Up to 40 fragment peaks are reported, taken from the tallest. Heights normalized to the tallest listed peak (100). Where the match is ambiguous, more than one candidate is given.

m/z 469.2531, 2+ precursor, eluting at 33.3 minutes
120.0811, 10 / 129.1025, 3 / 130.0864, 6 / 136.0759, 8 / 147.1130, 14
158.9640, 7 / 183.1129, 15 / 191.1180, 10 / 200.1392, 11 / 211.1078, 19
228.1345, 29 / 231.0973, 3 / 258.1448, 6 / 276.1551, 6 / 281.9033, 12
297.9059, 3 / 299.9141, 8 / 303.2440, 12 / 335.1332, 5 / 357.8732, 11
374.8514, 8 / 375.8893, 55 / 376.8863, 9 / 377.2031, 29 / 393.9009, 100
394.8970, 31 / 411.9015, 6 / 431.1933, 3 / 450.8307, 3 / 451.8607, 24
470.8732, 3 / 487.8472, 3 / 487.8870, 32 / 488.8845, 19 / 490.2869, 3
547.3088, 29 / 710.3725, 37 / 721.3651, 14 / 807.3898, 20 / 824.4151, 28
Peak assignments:
| m/z | ion |
|---|---|
| 129.1025 | y1-18 |
| 130.0864 | y1-17 |
| 136.0759 | imm(Y) |
| 147.1130 | y1 |
| 200.1392 | a2 |
| 211.1078 | b2-17 |
| 228.1345 | b2 |
| 258.1448 | y2-18 |
| 276.1551 | y2 |
| 335.1332 | int. NYG |
| 377.2031 | y3 |
| 431.1933 | b4-17 |
| 490.2869 | y4 |
| 547.3088 | y5 |
| 710.3725 | y6 |
| 807.3898 | y7-17 |
| 824.4151 | y7 |
Ranked matches:
1. LNYGITEK (secure)
Elemental formula: C42H68N10O14 | Precursor mass error: +0.0 ppm | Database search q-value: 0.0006 | Protein: Small ribosomal subunit protein uS4 (rpsD, P48939) | Protein positions: 57-64 | Stretches of unproven order: none

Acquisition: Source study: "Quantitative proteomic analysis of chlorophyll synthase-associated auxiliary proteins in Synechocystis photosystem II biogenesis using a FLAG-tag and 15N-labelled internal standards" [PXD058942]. Sample species: Synechocystis sp. PCC 6803. Experimental condition: strain: FLAG-ChlG/ΔchlG/ΔhliC; genotype: FLAG-tagged ChlG, chlG deletion, hliC knockout; material: thylakoid membranes; treatment: high light (300 µmol photons m-2 s-1); time: 2 h high light; medium: BG11; extract: anti-FLAG pulldown of FLAG-ChlG complexes. Digestion protease: trypsin. The peptides were measured on Q Exactive HF.